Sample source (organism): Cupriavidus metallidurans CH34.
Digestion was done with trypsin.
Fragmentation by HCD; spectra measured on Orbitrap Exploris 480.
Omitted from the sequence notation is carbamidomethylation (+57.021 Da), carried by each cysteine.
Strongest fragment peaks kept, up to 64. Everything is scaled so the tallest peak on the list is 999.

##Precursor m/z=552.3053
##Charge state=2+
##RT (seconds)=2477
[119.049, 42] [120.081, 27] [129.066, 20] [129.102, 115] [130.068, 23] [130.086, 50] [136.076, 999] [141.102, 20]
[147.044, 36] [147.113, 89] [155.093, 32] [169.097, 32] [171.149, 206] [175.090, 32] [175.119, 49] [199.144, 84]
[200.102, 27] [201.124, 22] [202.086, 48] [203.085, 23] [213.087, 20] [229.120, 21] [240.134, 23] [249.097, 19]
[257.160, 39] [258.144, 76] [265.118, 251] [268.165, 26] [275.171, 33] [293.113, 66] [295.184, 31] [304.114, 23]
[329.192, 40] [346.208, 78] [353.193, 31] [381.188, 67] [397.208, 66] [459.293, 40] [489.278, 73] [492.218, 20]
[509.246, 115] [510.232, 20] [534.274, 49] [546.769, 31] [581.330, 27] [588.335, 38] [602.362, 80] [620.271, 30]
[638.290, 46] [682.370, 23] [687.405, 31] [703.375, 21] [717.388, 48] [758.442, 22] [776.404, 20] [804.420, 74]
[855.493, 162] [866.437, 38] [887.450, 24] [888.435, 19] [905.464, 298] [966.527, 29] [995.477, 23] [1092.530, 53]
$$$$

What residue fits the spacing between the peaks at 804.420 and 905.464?
A residue mass of 101.048, that of threonine (T), matches the observed gap of 101.044.

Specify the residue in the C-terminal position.
Arginine, symbol R.

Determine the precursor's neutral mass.
1102.596 Da, found by subtracting 1.00728 from the m/z and multiplying the difference by 2.

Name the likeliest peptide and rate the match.
VVTSDISVAGR
Confidence in the match: 0.99

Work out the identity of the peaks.
175.119 y1 | 489.278 y5 | 602.362 y6 | 717.388 y7 | 804.420 y8 | 905.464 y9 | 199.144 b2 | 887.450 y9-18 | 888.435 y9-17 | 171.149 a2 | 240.134 int. SVA-18 | 258.144 int. SVA | 304.114 int. TSD

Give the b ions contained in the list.
b2.

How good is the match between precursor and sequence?
Against the calculated m/z of 552.3064, the error is -2.0 ppm.